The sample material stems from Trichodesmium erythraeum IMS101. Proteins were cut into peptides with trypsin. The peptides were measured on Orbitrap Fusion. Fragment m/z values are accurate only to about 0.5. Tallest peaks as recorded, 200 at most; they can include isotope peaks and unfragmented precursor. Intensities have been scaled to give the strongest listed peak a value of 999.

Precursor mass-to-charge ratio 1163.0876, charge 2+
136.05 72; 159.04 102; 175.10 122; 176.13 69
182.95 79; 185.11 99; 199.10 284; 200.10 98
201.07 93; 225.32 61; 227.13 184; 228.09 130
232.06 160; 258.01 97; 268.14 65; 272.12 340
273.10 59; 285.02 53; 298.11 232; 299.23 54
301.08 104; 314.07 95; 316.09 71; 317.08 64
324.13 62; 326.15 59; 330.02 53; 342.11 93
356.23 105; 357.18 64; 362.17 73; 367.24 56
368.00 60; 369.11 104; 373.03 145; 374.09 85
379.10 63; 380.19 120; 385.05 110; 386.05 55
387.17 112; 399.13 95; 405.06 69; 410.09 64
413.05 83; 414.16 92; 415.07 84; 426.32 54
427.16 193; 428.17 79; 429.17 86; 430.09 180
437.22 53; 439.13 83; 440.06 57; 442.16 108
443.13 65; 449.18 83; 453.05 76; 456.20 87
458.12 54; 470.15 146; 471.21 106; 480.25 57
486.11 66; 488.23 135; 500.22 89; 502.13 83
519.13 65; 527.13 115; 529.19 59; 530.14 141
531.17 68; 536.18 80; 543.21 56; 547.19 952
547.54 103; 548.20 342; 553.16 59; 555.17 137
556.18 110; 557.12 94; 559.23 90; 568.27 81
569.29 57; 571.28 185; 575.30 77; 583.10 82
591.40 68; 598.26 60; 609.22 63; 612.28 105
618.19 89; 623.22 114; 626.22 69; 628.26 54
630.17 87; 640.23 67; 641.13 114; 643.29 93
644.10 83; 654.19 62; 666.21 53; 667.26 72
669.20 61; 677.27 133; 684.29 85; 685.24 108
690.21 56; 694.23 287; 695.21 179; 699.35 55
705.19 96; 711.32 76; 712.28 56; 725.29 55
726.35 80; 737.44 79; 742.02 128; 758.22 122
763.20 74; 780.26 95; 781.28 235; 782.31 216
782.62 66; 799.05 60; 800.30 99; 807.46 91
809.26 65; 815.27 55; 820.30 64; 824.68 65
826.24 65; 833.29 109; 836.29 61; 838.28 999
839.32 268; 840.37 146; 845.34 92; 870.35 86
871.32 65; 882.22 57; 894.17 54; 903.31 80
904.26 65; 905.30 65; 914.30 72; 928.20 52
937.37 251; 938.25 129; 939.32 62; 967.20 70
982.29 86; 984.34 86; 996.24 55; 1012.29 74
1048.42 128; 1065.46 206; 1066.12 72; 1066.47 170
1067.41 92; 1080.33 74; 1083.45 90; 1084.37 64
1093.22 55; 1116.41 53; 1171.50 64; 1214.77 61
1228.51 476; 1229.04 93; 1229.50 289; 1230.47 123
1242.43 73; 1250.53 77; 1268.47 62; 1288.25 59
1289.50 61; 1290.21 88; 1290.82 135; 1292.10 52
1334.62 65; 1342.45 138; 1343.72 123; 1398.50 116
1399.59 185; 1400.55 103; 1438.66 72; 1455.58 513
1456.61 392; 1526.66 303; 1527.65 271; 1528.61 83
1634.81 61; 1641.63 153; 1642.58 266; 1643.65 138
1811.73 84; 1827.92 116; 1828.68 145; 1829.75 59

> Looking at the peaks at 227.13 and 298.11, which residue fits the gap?
A residue mass of 71.04, that of alanine (A), matches the observed gap of 70.98.

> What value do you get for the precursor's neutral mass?
Mass (neutral) 2324.161 Da, computed as (m/z − 1.00728) × 2.

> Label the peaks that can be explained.
| m/z | ion |
|---|---|
| 175.10 | y1 |
| 232.06 | y2 |
| 379.10 | y3 |
| 547.19 | y5 |
| 694.23 | y6 |
| 838.28 | y8 |
| 937.37 | y9 |
| 1065.46 | y10 |
| 1228.51 | y11 |
| 1398.50 | y13 |
| 1455.58 | y14 |
| 1526.66 | y15 |
| 1641.63 | y16 |
| 1827.92 | y17 |
| 914.30 | y17++ |
| 227.13 | b2 |
| 298.11 | b3 |
| 427.16 | b4 |
| 684.29 | b6 |
| 870.35 | b8 |
| 984.34 | b10 |
| 362.17 | y3-NH3 |
| 529.19 | y5-H2O |
| 530.14 | y5-NH3 |
| 677.27 | y6-NH3 |
| 820.30 | y8-H2O |
| 1048.42 | y10-NH3 |
| 1438.66 | y14-NH3 |
| 480.25 | b5-H2O |
| 666.21 | b6-H2O |
| 1242.43 | b12-H2O |
| 199.10 | a2 |
| 399.13 | a4 |
| 470.15 | a5 |
| 781.28 | y7 or b7-H2O |
| 136.05 | immonium Y |
| 159.04 | immonium W |
| 839.32 | y8 iso1 |
| 938.25 | y9 iso1 |
| 1456.61 | y14 iso1 |

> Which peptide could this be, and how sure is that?
LIAEAWDAGGLYQVGSFPAFGR (0.99)

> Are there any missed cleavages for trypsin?
No, none.